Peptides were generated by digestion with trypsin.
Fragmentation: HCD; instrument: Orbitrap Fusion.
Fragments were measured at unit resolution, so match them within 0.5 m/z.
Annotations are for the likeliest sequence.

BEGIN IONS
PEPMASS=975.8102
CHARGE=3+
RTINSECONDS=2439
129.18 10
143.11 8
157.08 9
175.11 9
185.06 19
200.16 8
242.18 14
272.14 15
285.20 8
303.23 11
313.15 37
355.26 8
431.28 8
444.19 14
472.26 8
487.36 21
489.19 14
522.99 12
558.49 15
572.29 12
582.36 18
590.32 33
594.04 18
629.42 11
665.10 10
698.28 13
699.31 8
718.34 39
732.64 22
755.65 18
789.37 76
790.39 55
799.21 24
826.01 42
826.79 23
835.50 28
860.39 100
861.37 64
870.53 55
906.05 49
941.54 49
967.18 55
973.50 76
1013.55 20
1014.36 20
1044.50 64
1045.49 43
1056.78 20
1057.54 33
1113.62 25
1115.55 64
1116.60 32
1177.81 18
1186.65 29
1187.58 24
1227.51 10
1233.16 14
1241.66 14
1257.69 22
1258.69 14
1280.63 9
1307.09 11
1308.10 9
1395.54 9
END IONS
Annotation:
157.08  a2
185.06  b2
285.20  a3 or y2-H2O
303.23  y2
313.15  b3
444.19  b4
472.26  y4-NH3
487.36  y9++
489.19  y4
522.99  y10++
558.49  y11++
572.29  b5
590.32  y5
594.04  y12++
629.42  y13++
665.10  y14++
698.28  b12++
718.34  y6
789.37  y7
799.21  b14++
826.01  b15-H2O++
860.39  y8
861.37  y8 isotope
870.53  b16++
906.05  b17++
941.54  b18++
973.50  y9
1013.55  y20++
1044.50  y10
1045.49  y10 isotope
1056.78  y21++
1113.62  y22++
1115.55  y11
1116.60  y11 isotope
1177.81  y23++
1186.65  y12
1187.58  y12 isotope
1241.66  y24++
1257.69  y13
1258.69  y13 isotope
1280.63  b11
1307.09  y25++
1395.54  b12
Possible identities:
1) LAQMQQLSHQDDDSAAAAALAAQTGERK (firm)
Molecular formula: C119H197N39O45S
Precursor mass error: +1.4 ppm
Share of listed intensity explained: 76%
Cleavages seen: 21 of 27
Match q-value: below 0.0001